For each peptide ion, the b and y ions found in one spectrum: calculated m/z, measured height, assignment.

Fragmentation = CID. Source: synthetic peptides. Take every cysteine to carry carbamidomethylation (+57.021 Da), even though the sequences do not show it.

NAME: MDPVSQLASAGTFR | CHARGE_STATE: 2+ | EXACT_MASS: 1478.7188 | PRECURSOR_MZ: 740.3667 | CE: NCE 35
322.187/34 = y2
344.127/44 = b3
355.185/11 = y7++
411.727/23 = y8++
423.235/66 = y3
443.196/109 = b4
480.257/207 = y4
519.272/19 = y10++
530.228/27 = b5
551.294/229 = y5
617.333/1000 = y12++
638.326/363 = y6
658.286/71 = b6
674.846/69 = y13++
709.363/371 = y7
771.371/196 = b7
822.447/142 = y8
842.408/283 = b8
929.440/114 = b9
950.505/121 = y9
1000.477/103 = b10
1037.537/220 = y10
1057.498/39 = b11
1136.606/23 = y11
1158.546/40 = b12
1233.659/38 = y12
1305.614/28 = b13

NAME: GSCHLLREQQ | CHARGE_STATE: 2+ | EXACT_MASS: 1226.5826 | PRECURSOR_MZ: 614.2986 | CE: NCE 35
275.135/16 = y2
278.121/2 = b5++
305.091/16 = b3
337.185/2 = y5++
393.727/3 = y6++
404.178/23 = y3
412.713/30 = b7++
442.150/90 = b4
462.257/176 = y7++
477.235/87 = b8++
541.264/1000 = b9++
542.272/177 = y8++
555.234/332 = b5
560.279/374 = y4
585.788/43 = y9++
668.318/227 = b6
673.363/377 = y5
786.447/224 = y6
824.420/179 = b7
923.506/125 = y7
953.462/118 = b8
1081.521/46 = b9
1083.536/8 = y8

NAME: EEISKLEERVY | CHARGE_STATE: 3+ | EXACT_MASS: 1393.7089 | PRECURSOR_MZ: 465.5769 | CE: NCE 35
182.081/27 = y1
219.129/1 = y3++
259.092/5 = b2
281.150/5 = y2
283.650/9 = y4++
294.155/1 = b5++
348.172/20 = y5++
350.697/1 = b6++
372.177/2 = b3
404.714/49 = y6++
415.219/1 = b7++
437.251/14 = y3
459.209/7 = b4
468.761/22 = y7++
512.277/1000 = y8++
566.293/105 = y4
568.819/282 = y9++
587.304/3 = b5
607.325/3 = b10++
633.340/2 = y10++
695.336/48 = y5
700.388/1 = b6
808.420/12 = y6

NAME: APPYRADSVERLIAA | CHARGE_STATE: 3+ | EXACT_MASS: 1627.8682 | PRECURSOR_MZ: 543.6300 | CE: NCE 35
161.092/10 = y2
169.097/38 = b2
266.150/3 = b3
272.184/2 = y5++
274.176/3 = y3
293.161/1 = b5++
386.193/12 = b7++
386.240/12 = y7++
387.260/7 = y4
429.213/8 = b4
479.243/36 = b9++
543.361/1 = y5
543.764/1 = b10++
585.314/6 = b5
600.838/9 = y11++
621.815/12 = b11++
656.352/6 = b6
672.404/28 = y6
678.357/43 = b12++
682.370/24 = y12++
730.896/1000 = y13++
734.899/183 = b13++
770.418/192 = b14++
771.378/31 = b7
771.472/31 = y7
779.423/31 = y14++
858.410/19 = b8
858.504/19 = y8
957.479/3 = b9
973.531/3 = y9
1044.568/1 = y10
1086.521/1 = b10

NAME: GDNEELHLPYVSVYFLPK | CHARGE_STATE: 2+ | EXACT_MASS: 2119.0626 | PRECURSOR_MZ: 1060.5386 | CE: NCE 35
357.250/16 = y3
416.141/5 = b4
503.235/1 = b9++
504.318/23 = y4
545.184/12 = b5
558.310/1 = y9++
584.767/4 = b10++
634.301/3 = b11++
658.268/24 = b6
663.379/5 = y11++
667.381/45 = y5
677.817/10 = b12++
731.908/29 = y12++
766.450/14 = y6
788.450/16 = y13++
795.327/262 = b7
808.883/13 = b14++
853.482/96 = y7
882.417/33 = b15++
908.411/814 = b8
938.959/9 = b16++
952.550/37 = y8
987.486/6 = b17++
1005.464/14 = b9
1032.028/4 = y17++
1115.614/16 = y9
1168.527/32 = b10
1212.666/1000 = y10
1267.595/73 = b11
1325.750/265 = y11
1354.627/15 = b12
1453.696/28 = b13
1462.809/174 = y12
1575.893/30 = y13
1616.759/32 = b14
1704.936/13 = y14
1763.828/40 = b15
1833.979/1 = y15
1876.912/160 = b16
1948.021/1 = y16

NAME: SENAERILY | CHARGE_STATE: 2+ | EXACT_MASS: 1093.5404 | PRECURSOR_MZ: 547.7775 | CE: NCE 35
182.081/276 = y1
217.082/73 = b2
295.165/216 = y2
331.125/26 = b3
344.156/4 = b6++
347.200/1 = y5++
400.698/152 = b7++
402.162/61 = b4
408.249/32 = y3
439.740/108 = y7++
457.241/881 = b8++
504.261/3 = y8++
531.205/38 = b5
564.350/79 = y4
687.306/98 = b6
693.393/134 = y5
764.430/85 = y6
800.390/500 = b7
878.473/240 = y7
913.474/1000 = b8

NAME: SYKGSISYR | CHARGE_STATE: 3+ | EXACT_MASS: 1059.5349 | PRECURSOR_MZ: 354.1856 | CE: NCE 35
169.595/10 = y2++
175.119/51 = y1
190.102/2 = b3++
213.111/303 = y3++
218.613/1 = b4++
251.103/42 = b2
262.129/59 = b5++
269.653/78 = y4++
313.169/7 = y5++
318.671/148 = b6++
338.182/250 = y2
362.187/27 = b7++
379.198/8 = b3
405.727/235 = y7++
425.214/1000 = y3
436.219/24 = b4
487.259/85 = y8++
523.251/186 = b5
538.298/17 = y4
625.330/1 = y5
636.335/106 = b6
682.352/6 = y6
723.367/3 = b7
810.447/1 = y7

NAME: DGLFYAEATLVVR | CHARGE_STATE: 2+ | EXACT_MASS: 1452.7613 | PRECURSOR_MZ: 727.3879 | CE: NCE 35
274.187/193 = y2
286.140/149 = b3
373.256/413 = y3
394.237/4 = y7++
433.208/194 = b4
486.340/360 = y4
511.287/21 = y9++
584.822/141 = y10++
587.388/384 = y5
596.271/577 = b5
641.364/140 = y11++
658.425/420 = y6
667.309/305 = b6
787.467/818 = y7
796.351/353 = b7
858.504/1000 = y8
867.388/252 = b8
968.436/245 = b9
1021.568/935 = y9
1081.520/128 = b10
1168.636/321 = y10
1180.589/300 = b11
1279.657/193 = b12
1281.720/8 = y11
1338.742/2 = y12

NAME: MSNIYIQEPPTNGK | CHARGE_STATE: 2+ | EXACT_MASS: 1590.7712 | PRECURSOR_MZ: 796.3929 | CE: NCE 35
318.177/24 = y3
333.123/48 = b3
419.225/17 = y4
446.207/95 = b4
492.261/3 = y9++
516.278/41 = y5
609.270/124 = b5
613.330/1000 = y6
630.335/9 = y11++
687.357/73 = y12++
722.354/188 = b6
730.873/17 = y13++
742.373/259 = y7
850.413/129 = b7
870.432/308 = y8
979.455/585 = b8
983.516/338 = y9
1076.508/27 = b9
1146.579/477 = y10
1173.561/12 = b10
1259.663/41 = y11
1274.609/49 = b11
1373.706/8 = y12
1388.651/44 = b12
1445.673/18 = b13
1460.738/2 = y13

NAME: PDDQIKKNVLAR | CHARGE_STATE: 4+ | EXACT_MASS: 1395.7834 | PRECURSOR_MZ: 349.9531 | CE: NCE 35
123.582/1 = y2++
175.119/84 = y1
180.124/37 = y3++
213.087/67 = b2
229.658/29 = y4++
234.154/1 = y6+++
246.156/905 = y2
275.820/5 = b7+++
276.852/3 = y7+++
286.679/5 = y5++
313.835/35 = b8+++
314.547/30 = y8+++
328.114/175 = b3
350.727/3 = y6++
357.233/101 = y9+++
359.240/593 = y3
384.552/164 = b10+++
395.575/239 = y10+++
408.231/10 = b11+++
413.227/110 = b7++
414.774/146 = y7++
433.917/1000 = y11+++
456.173/153 = b4
458.309/113 = y4
470.248/173 = b8++
471.316/128 = y8++
519.783/95 = b9++
535.346/14 = y9++
569.257/23 = b5
572.352/26 = y5
576.325/3 = b10++
592.859/3 = y10++
650.373/1 = y11++
697.352/9 = b6
700.446/9 = y6
825.446/2 = b7

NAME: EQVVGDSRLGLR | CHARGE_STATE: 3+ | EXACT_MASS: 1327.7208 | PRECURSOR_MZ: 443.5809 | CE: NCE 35
144.605/1 = y2++
173.116/3 = y3++
175.119/17 = y1
229.658/7 = y4++
258.108/13 = b2
288.203/13 = y2
345.224/23 = y3
351.224/132 = y6++
357.177/17 = b3
408.738/33 = y7++
436.217/6 = b8++
437.249/1000 = y8++
456.245/6 = b4
458.309/27 = y4
486.783/301 = y9++
513.267/8 = b5
521.270/4 = b10++
536.317/128 = y10++
600.346/16 = y11++
614.410/7 = y5
628.294/21 = b6
701.442/5 = y6
715.326/7 = b7
816.469/2 = y7